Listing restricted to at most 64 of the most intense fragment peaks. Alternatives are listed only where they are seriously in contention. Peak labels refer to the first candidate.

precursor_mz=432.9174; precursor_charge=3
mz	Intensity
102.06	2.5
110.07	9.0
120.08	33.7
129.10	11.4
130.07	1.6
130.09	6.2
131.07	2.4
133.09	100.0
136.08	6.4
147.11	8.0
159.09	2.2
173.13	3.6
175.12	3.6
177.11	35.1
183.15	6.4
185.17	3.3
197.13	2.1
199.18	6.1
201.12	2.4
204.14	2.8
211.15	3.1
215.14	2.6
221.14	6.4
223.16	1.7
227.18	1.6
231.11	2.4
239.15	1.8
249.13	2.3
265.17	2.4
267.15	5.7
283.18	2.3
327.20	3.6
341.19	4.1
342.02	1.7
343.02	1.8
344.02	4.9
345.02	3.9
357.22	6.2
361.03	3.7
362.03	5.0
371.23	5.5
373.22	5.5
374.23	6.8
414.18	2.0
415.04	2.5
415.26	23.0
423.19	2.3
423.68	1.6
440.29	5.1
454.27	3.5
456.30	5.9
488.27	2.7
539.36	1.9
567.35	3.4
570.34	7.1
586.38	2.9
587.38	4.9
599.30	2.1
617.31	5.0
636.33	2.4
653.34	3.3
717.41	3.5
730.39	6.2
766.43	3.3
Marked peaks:
y1	147.11
y2	204.14
y3	341.19
y4	488.27
y5	617.31
y6	730.39
b3	357.22
b4	454.27
b5	567.35
y1-H2O	129.10
y1-NH3	130.09
y5-H2O	599.30
a5	539.36
int. EFH	414.18
imm E	102.06
imm H	110.07
imm F	120.08
Peptide: KDLPILEFHGK (prob. 0.99)
Cleavages seen: 8 of 10 | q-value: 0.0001 | Organism: Saccharomyces cerevisiae | Observed mass: 1295.730 Da | Order not fixed by the main ion series: K1-L3

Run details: The sample analysed here came from Saccharomyces cerevisiae. Experimental condition: material: mitochondria; genotype: fmp40 deletion; method: Orbitrap Exploris 480, DDA positive mode. Peptides were generated by digestion with trypsin. The fragmentation method was HCD.